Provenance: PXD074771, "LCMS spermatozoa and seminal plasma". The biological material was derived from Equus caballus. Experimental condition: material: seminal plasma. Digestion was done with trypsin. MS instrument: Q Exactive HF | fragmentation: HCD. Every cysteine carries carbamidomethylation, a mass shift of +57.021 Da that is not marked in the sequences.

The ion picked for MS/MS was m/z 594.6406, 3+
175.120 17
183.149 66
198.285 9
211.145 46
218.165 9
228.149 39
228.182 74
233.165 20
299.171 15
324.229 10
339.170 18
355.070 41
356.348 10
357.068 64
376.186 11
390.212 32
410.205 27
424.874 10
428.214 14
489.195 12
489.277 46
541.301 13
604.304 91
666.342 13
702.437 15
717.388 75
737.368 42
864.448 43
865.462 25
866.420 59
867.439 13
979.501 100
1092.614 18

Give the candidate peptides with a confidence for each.
ELNALYDVFLDVSQR
Assignment confidence: 99%

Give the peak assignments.
604.304: y5+ | 717.388: y6+ | 489.277: y4+ | 864.448: y7+ | 390.212: y3+ | 410.205: b4-H2O+ | 339.170: b3-H2O+ | 175.120: y1+ | 299.171: int(LNA) | 428.214: b4+ | 541.301: b5+ | 376.186: int(FLD)

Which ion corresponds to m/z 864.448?
At m/z 864.448: y7+, corresponding to the last 7 residues (FLDVSQR), charge 1+.

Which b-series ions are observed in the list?
b4 and b5.

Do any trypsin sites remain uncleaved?
Missed cleavages: none.

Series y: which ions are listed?
y1, y3, y4, y5, y6 and y7.